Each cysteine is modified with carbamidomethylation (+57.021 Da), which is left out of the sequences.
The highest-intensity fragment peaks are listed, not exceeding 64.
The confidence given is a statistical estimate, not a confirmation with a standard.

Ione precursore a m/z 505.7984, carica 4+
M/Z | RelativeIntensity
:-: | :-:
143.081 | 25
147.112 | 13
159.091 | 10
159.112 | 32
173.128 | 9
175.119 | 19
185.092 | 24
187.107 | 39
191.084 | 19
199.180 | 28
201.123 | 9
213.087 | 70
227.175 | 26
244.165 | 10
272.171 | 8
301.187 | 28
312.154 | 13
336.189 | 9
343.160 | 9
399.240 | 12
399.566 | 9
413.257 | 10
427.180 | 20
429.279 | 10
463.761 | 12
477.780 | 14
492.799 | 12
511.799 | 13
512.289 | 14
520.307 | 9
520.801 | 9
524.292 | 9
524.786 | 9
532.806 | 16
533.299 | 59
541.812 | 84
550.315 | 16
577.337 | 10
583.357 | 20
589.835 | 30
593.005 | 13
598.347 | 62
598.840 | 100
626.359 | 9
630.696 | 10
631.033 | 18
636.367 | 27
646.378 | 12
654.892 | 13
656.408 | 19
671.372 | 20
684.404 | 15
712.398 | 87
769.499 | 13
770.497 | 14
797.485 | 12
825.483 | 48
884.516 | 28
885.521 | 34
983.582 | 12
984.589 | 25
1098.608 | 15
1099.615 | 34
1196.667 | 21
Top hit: LLRAEELIQEIQRRPR 99%
PTMs: none | Molecular formula: C87H154N30O25 | Monoisotopic mass: 2019.1701 Da | Error: -2.8 ppm | Cleavages seen: 10 of 15 | From protein: Rab GTPase-binding effector protein 2 (RABEP2, Q9H5N1) | Species: Homo sapiens | Residues the ladder does not order: R3-E5, I11-R14
Explained peaks: y1 (175.12); a2 (199.18); b2 (227.18); y2 (272.17); y9(3+) (399.24); y6(2+) (413.26); y7(2+) (477.78); y8-H2O(2+) (532.81); y8-NH3(2+) (533.30); y8(2+) (541.81); b5 (583.36); y15(3+) (636.37); a6 (684.40); b6 (712.40); a7 (797.49); b7 (825.48)

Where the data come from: The sample was sourced from Homo sapiens. The sample: clinical group: rheumatoid arthritis; material: CD14+ monocytes; method: LC-MS/MS Q Exactive. Enzyme: trypsin. The peptide ions were fragmented by HCD.